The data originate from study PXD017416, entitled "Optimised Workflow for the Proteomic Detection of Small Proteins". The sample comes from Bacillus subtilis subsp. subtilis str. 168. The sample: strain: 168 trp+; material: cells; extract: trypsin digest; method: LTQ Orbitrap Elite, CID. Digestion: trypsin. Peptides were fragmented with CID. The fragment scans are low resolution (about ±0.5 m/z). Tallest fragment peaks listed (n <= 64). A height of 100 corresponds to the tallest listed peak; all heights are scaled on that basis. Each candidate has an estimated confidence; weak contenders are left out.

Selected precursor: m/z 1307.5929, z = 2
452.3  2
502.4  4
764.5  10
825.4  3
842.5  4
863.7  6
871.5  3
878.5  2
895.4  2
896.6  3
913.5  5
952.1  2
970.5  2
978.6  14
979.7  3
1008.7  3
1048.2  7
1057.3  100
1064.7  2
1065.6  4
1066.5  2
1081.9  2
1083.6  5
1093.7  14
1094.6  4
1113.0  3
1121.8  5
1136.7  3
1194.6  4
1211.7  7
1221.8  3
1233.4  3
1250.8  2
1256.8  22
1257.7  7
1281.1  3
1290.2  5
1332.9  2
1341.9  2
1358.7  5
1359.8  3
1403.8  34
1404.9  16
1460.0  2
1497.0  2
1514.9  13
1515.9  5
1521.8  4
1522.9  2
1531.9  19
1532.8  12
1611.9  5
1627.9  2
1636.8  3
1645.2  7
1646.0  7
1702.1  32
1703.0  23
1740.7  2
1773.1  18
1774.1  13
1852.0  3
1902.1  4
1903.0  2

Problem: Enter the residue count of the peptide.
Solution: Residues: 23.

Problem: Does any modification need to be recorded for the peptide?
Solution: No, none to report.

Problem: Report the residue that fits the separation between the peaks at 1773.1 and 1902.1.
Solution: The residue matching the gap of 129.0 is glutamate (E), residue mass 129.0.

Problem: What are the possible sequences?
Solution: GDEAEPNEAGLQFYDDVFDELLK
Reliability: 0.99

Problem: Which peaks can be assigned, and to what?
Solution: [(764.5, "y6"), (863.7, "y7"), (978.6, "y8"), (1093.7, "y9"), (1256.8, "y10"), (1403.8, "y11"), (1531.9, "y12"), (1702.1, "y14"), (1773.1, "y15"), (1902.1, "y16"), (1008.7, "y17^2"), (1057.3, "y18^2"), (1121.8, "y19^2"), (1221.8, "y21^2"), (842.5, "b8"), (913.5, "b9"), (970.5, "b10"), (1083.6, "b11"), (1211.7, "b12"), (1358.7, "b13"), (1521.8, "b14"), (1636.8, "b15"), (1514.9, "y12-NH3"), (1627.9, "y13-NH3"), (825.4, "b8-NH3"), (895.4, "b9-H2O"), (896.6, "b9-NH3"), (1065.6, "b11-H2O"), (1194.6, "b12-NH3"), (979.7, "y8+i"), (1094.6, "y9+i"), (1257.7, "y10+i"), (1359.8, "b13+i"), (1404.9, "y11+i"), (1515.9, "y12-NH3+i"), (1522.9, "b14+i"), (1532.8, "y12+i"), (1703.0, "y14+i"), (1774.1, "y15+i"), (1903.0, "y16+i")]

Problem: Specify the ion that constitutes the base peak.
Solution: m/z 1057.3 is identified as y18^2, representing the last 18 residues (PNEAGLQFYDDVFDELLK), charge 2+.

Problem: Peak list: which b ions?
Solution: b8, b9, b10, b11, b12, b13, b14 and b15.

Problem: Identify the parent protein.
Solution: Aryl-phospho-beta-D-glucosidase BglA (bglA, P42973), residues 97 to 119.

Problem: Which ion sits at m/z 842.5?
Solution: For m/z 842.5, the assignment is b8: the first 8 residues (GDEAEPNE), charge 1+.